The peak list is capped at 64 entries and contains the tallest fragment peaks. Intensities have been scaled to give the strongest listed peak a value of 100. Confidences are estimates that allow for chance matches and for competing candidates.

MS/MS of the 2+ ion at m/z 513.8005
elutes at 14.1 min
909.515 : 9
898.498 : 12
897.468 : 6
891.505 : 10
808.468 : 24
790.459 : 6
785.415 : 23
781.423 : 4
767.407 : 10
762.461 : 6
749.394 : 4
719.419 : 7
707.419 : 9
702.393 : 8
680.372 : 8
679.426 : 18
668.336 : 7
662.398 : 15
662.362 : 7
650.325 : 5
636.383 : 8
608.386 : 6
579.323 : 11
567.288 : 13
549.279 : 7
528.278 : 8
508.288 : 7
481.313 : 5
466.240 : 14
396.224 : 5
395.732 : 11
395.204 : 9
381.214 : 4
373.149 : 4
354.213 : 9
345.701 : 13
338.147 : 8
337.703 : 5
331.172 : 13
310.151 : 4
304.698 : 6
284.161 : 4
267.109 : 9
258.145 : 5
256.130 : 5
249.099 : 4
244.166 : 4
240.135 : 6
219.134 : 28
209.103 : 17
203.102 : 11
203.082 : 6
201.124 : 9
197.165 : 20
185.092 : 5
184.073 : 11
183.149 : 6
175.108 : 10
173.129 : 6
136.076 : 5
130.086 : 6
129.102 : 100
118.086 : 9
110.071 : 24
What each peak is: 118.086 -> y1 +V | 219.134 -> y2 +T | 528.278 -> y5 +HAT | 785.415 -> y7 +KE | 898.498 -> y8 +I | 636.383 -> b5 | 707.419 -> b6 +A | 354.213 -> b6^2 | 808.468 -> b7 +T | 909.515 -> b8 +T | 201.124 -> y2-H2O | 767.407 -> y7-H2O | 481.313 -> b4-H2O | 345.701 -> b6-NH3^2 | 790.459 -> b7-H2O | 395.732 -> b7-H2O^2 | 396.224 -> b7-NH3^2 | 891.505 -> b8-H2O | 608.386 -> a5 | 679.426 -> a6 | 310.151 -> internal-HAT | 338.147 -> internal-EHA | 395.204 -> internal-KEH | 466.240 -> internal-KEHA | 508.288 -> internal-IKEH | 110.071 -> imm H
Proposed peptides:
- KIKEHATTV (firm)
Modified residues: none | Chemical formula: C45H79N13O14 | Calculated monoisotopic mass: 1025.5869 Da | Mass error: -0.5 ppm | Bond coverage: 7 of 8 | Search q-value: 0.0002 | Protein match: GRIP and coiled-coil domain-containing protein 2 (GCC2, Q8IWJ2) | Organism: Homo sapiens | Order not shown by the fragments: K3-E4

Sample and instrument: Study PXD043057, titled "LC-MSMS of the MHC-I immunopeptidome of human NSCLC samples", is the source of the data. Material from Homo sapiens was analysed. Recorded for this sample: material: lung tumor tissue; clinical group: non-small cell lung carcinoma; extract: MHC class I immunoprecipitation (W6/32), eluted peptides. The peptides under study were measured in the absence of a protease digestion step. Instrument used: orbitrap.